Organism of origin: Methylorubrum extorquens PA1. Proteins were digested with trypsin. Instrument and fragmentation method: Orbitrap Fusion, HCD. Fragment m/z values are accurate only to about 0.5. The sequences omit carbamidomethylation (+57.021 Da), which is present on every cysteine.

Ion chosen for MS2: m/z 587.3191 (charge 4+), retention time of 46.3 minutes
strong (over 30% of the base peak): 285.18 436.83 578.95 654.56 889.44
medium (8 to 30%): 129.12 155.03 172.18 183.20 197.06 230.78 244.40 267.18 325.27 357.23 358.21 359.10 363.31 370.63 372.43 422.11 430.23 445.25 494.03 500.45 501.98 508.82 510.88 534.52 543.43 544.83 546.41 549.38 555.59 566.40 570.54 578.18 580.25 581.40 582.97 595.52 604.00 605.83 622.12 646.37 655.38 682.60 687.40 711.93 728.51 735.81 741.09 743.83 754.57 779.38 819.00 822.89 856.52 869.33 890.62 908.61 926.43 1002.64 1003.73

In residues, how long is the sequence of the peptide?
It contains 22 residues.

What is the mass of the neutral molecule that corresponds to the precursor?
2345.247 Da, from (m/z − 1.00728) × 4.

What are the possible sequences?
#1 STVHIATESLPTHIGDRVTVGR [very high, 99%]

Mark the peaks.
- 654.56: y12²⁺
- 436.83: y12³⁺
- 908.61: b17²⁺
- 582.97: prec-H2O⁴⁺
- 605.83: y11²⁺
- 754.57: y14²⁺
- 687.40: y6
- 926.43: b9
- 819.00: y15²⁺

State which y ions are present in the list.
y6, y11, y12, y14 and y15.

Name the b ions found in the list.
b9 and b17.